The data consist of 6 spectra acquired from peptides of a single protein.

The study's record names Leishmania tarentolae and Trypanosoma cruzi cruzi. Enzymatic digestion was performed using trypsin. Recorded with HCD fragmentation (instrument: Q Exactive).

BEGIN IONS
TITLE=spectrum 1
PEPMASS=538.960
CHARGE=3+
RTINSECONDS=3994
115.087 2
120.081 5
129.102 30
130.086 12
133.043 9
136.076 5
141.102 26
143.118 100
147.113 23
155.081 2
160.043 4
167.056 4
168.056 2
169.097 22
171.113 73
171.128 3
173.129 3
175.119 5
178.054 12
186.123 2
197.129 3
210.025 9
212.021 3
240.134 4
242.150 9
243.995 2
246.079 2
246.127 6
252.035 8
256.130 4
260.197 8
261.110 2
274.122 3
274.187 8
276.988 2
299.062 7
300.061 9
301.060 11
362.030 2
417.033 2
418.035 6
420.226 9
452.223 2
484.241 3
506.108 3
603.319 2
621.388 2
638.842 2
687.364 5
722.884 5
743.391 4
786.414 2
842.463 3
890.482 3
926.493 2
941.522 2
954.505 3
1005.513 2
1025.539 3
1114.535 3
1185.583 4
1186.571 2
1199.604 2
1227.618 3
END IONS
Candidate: AVAPASIDRQSVC[+57.0215]IK
Conf.: 99%
Interpreted peaks: 147.113 y1 | 260.197 y2 | 420.226 y3 | 890.482 y7 | 1005.513 y8 | 603.319 y10^2+ | 638.842 y11^2+ | 687.364 y12^2+ | 722.884 y13^2+ | 171.113 b2 | 242.150 b3 | 129.102 y1-H2O | 130.086 y1-NH3 | 143.118 a2 | 141.102 int. AP-CO | 169.097 int. AP | 240.134 int. APA | 246.127 int. C[+57.0215]I-CO | 256.130 int. PAS | 274.122 int. C[+57.0215]I | 484.241 int. PASID | 133.043 imm(C(cam))

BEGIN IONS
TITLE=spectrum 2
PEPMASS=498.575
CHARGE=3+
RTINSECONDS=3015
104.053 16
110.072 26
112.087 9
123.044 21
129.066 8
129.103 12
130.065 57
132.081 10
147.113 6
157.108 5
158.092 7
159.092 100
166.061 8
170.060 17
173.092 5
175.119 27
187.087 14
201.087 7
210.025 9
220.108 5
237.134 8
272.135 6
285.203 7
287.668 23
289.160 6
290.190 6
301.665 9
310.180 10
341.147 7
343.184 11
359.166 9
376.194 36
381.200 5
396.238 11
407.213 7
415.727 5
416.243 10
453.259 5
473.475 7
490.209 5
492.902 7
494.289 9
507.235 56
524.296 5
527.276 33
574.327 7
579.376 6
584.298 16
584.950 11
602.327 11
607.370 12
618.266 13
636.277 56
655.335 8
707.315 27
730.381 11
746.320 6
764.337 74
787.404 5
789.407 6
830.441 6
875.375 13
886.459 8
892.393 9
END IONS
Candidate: RKMWQGAEMSNR
Conf.: 99%
Interpreted peaks: 175.119 y1 | 289.160 y2 | 376.194 y3 | 507.235 y4 | 636.277 y5 | 707.315 y6 | 764.337 y7 | 892.393 y8 | 285.203 b2 | 416.243 b3 | 602.327 b4 | 301.665 b4^2+ | 730.381 b5 | 787.404 b6 | 157.108 y1-H2O | 158.092 y1-NH3 | 272.135 y2-NH3 | 359.166 y3-NH3 | 490.209 y4-NH3 | 618.266 y5-H2O | 746.320 y7-H2O | 875.375 y8-NH3 | 574.327 a4 | 492.902 precursor-NH3^3+ | 129.066 int. GA | 173.092 int. AE-CO | 201.087 int. AE | 104.053 imm(M) | 112.087 imm(R-NH3) | 159.092 imm(W)

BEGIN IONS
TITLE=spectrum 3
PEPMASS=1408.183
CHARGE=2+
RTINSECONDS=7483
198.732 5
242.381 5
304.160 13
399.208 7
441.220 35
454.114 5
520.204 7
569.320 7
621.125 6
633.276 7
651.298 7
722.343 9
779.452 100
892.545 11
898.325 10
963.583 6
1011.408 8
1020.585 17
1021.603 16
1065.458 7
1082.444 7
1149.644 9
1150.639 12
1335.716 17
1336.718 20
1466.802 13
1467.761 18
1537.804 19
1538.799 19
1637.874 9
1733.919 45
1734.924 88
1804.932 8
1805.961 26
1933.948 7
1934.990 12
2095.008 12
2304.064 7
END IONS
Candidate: IASYTDAC[+57.0215]EAPVAMWEGAIPLKHER
Conf.: 99%
Interpreted peaks: 304.160 y2 | 441.220 y3 | 569.320 y4 | 779.452 y6 | 892.545 y7 | 963.583 y8 | 1020.585 y9 | 1149.644 y10 | 1335.716 y11 | 1537.804 y13 | 1733.919 y15 | 1804.932 y16 | 651.298 b6 | 722.343 b7 | 1011.408 b9 | 1082.444 b10 | 633.276 b6-H2O | 399.208 int. PVAM | 1150.639 y10 13C | 1336.718 y11 13C | 1538.799 y13 13C | 1734.924 y15 13C

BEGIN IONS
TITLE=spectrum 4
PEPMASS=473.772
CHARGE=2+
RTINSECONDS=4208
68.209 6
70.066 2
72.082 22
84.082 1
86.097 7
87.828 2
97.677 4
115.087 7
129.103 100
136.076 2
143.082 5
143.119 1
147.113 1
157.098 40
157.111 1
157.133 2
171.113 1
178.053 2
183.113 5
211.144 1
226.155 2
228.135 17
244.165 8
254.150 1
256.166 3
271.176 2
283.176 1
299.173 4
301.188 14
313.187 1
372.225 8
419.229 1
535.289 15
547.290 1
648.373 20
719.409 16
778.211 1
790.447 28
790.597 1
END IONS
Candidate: GVAALYAGPK
Conf.: 99%
Interpreted peaks: 147.113 y1 | 244.165 y2 | 301.188 y3 | 372.225 y4 | 535.289 y5 | 648.373 y6 | 719.409 y7 | 790.447 y8 | 157.098 b2 | 228.135 b3 | 299.173 b4 | 226.155 y2-H2O | 283.176 y3-H2O | 129.103 a2 | 271.176 a4 | 115.087 int. AA-CO | 143.082 int. AA | 143.119 int. VA-CO | 171.113 int. VA | 256.166 int. AAL | 419.229 int. AALY | 70.066 imm(P) | 72.082 imm(V) | 84.082 imm(K-NH3) | 86.097 imm(L/I) | 136.076 imm(Y)

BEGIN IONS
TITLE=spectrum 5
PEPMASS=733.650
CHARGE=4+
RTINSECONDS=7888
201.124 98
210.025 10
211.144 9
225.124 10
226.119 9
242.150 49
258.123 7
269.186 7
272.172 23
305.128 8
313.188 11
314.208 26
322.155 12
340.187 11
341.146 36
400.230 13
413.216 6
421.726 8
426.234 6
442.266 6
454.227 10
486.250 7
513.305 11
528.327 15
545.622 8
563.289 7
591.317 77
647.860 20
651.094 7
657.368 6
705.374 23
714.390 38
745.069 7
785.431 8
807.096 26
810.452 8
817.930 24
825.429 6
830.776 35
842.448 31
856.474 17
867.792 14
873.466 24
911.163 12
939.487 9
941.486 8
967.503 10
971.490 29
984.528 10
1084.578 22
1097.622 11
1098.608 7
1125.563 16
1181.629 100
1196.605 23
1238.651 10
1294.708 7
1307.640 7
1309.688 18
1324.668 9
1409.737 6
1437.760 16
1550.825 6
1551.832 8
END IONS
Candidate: SLLQAWELRVTPQDLPLEQGEKQPR
Conf.: 99%
Interpreted peaks: 272.172 y2 | 400.230 y3 | 528.327 y4 | 657.368 y5 | 714.390 y6 | 842.448 y7 | 421.726 y7^2+ | 971.490 y8 | 486.250 y8^2+ | 1084.578 y9 | 1181.629 y10 | 591.317 y10^2+ | 1294.708 y11 | 647.860 y11^2+ | 1409.737 y12 | 705.374 y12^2+ | 817.930 y14^2+ | 545.622 y14^3+ | 745.069 y19^3+ | 807.096 y20^3+ | 830.776 y21^3+ | 1309.688 y22^2+ | 873.466 y22^3+ | 911.163 y23^3+ | 201.124 b2 | 314.208 b3 | 442.266 b4 | 513.305 b5 | 825.429 y7-NH3 | 413.216 y7-NH3^2+ | 211.144 int. LP | 226.119 int. PQ | 242.150 int. LQ | 258.123 int. AW | 313.188 int. LQA | 340.187 int. PLE | 341.146 int. PQD | 426.234 int. VTPQ | 454.227 int. PQDL

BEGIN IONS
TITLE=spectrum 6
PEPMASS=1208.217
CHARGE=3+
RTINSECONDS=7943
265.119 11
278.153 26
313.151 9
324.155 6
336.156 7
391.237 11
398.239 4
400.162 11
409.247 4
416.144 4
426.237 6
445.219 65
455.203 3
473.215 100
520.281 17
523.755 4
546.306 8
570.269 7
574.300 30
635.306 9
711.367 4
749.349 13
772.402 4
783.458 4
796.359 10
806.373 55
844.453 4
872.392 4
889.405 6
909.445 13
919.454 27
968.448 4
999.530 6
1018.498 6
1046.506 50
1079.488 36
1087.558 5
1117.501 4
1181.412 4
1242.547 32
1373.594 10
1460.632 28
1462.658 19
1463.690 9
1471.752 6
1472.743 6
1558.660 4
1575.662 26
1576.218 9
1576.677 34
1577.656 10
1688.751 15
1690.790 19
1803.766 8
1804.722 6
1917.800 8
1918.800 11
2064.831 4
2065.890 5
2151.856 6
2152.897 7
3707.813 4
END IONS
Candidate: TYAHPPEIHPTNLSFNDIDSMYC[+57.0215]IGNDELMK
Conf.: 99%
Interpreted peaks: 278.153 y2 | 391.237 y3 | 520.281 y4 | 635.306 y5 | 749.349 y6 | 806.373 y7 | 919.454 y8 | 1079.488 y9 | 1242.547 y10 | 1373.594 y11 | 1460.632 y12 | 1575.662 y13 | 1688.751 y14 | 1803.766 y15 | 1917.800 y16 | 265.119 b2 | 336.156 b3 | 473.215 b4 | 570.269 b5 | 796.359 b7 | 909.445 b8 | 1046.506 b9 | 523.755 b9^2+ | 1471.752 b13 | 455.203 b4-H2O | 445.219 a4 | 313.151 int. PTN | 324.155 int. PPE | 416.144 int. GNDE | 426.237 int. PTNL | 574.300 int. PPEIH | 1472.743 b13 13C | 1576.677 y13 13C | 1918.800 y16 13C

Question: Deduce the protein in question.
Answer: Small ribosomal subunit protein mS29 (LtaPh_1200400, A0A640KGW8, Leishmania tarentolae).

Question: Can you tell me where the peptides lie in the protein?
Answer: GVAALYAGPK (11-20), IASYTDACEAPVAMWEGAIPLKHER (21-45), TYAHPPEIHPTNLSFNDIDSMYCIGNDELMK (59-89), SLLQAWELRVTPQDLPLEQGEKQPR (219-243), AVAPASIDRQSVCIK (255-269), RKMWQGAEMSNR (484-495).

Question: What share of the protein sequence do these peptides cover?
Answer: 24% (118 of 500 residues).